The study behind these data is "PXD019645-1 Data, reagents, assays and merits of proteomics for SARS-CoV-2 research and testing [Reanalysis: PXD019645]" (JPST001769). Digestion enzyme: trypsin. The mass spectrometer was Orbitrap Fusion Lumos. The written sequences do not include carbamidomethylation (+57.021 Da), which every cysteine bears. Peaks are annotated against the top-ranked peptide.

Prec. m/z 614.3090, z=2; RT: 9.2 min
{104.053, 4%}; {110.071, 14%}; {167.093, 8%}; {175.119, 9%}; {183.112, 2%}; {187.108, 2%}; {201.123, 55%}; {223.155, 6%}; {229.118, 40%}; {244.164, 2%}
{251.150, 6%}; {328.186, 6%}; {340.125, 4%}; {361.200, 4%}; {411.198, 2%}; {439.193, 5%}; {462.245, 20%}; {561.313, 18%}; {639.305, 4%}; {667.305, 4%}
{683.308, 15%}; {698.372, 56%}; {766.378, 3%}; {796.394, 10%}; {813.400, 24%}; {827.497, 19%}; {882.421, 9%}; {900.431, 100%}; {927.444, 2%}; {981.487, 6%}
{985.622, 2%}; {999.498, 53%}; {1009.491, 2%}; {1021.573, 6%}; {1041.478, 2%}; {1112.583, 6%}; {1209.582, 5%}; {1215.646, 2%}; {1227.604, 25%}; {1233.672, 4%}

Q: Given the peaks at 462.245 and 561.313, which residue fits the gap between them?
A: Gap: 99.068 | Match: valine (V) | Residue mass: 99.068

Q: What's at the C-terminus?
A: Arginine, R.

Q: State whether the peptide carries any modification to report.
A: No modification to report.

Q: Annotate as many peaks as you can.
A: y1 (175.119) | y2 (361.200) | y3 (462.245) | y4 (561.313) | y5 (698.372) | y6 (813.400) | y7 (900.431) | y8 (999.498) | y9 (1112.583) | b2 (229.118) | b3 (328.186) | b6 (667.305) | b7 (766.378) | y7-H2O (882.421) | y8-H2O (981.487) | a2 (201.123) | a6 (639.305) | p (1227.604) | int(VS) (187.108) | int(SDH) (340.125) | int(VSDH) (439.193) | imm(H) (110.071)

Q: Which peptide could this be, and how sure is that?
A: DLVSDHVTWR (confidence 99%)

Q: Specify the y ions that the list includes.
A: y1, y2, y3, y4, y5, y6, y7, y8 and y9.

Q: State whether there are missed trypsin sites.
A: No, none.